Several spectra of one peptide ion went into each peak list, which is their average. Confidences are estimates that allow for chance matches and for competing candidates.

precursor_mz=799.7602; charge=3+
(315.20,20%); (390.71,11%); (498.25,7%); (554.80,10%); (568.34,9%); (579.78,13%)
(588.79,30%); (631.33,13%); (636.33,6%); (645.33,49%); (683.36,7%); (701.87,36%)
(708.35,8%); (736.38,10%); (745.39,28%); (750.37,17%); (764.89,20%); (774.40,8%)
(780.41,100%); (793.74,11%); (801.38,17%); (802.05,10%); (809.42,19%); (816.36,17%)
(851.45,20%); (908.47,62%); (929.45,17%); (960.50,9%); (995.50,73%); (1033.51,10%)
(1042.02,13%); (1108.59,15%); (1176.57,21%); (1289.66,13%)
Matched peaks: 315.20: y3; 568.34: y6; 683.36: y7; 780.41: y8; 390.71: y8++; 851.45: y9; 908.47: y10; 995.50: y11; 498.25: y11++; 1108.59: y12; 554.80: y12++; 750.37: b7; 960.50: b9; 1176.57: b11; 588.79: b11++; 1289.66: b12; 645.33: b12++; 701.87: b13++; 745.39: b14++; 809.42: b16++; 1042.02: b21++; 579.78: b11-H2O++; 636.33: b12-H2O++; 736.38: b14-H2O++; 764.89: b15-H2O++; 793.74: precursor-H2O+++
ID: DVGEVHIPLSELLSGAPDGPVPAK [very likely]
Chemical formula: C107H173N27O35; Bond coverage: 11 of 23

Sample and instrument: The sample originates from Zea mays. Ion dissociation was performed by CID.